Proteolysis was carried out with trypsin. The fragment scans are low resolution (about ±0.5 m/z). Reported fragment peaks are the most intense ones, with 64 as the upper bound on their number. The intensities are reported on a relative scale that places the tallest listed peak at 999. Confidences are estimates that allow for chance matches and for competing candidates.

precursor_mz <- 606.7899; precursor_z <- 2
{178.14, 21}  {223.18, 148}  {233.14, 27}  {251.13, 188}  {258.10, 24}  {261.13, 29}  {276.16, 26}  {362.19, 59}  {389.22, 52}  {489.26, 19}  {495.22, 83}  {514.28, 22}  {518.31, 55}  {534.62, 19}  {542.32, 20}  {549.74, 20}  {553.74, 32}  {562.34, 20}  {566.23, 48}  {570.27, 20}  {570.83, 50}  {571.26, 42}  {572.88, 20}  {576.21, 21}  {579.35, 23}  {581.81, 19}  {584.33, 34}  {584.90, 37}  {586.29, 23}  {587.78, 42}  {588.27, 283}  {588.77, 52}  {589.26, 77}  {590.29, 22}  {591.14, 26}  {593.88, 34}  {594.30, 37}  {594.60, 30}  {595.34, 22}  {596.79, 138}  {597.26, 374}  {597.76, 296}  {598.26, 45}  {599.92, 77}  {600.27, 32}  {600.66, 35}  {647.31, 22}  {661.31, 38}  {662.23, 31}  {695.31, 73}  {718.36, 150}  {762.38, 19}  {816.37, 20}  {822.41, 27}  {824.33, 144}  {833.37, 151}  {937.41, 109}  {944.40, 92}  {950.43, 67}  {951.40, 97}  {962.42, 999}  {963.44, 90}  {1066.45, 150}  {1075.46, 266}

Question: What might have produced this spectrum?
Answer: HIEDAEELEK - confident

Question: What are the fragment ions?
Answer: y2 = 276.16 | y3 = 389.22 | y4 = 518.31 | y5 = 647.31 | y6 = 718.36 | y7 = 833.37 | y8 = 962.42 | y9 = 1075.46 | b2 = 251.13 | b4 = 495.22 | b5 = 566.23 | b6 = 695.31 | b7 = 824.33 | b8 = 937.41 | b9 = 1066.45 | y2-18 = 258.10 | y7-17 = 816.37 | y8-18 = 944.40 | b2-18 = 233.14 | b3-18 = 362.19 | a2 = 223.18 | p-18(2+) = 597.76 | y8+i = 963.44

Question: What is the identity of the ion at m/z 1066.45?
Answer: m/z: 1066.45 | Ion: b9 | Description: the first 9 residues (HIEDAEELE), charge 1+

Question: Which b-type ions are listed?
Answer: b2, b4, b5, b6, b7, b8 and b9.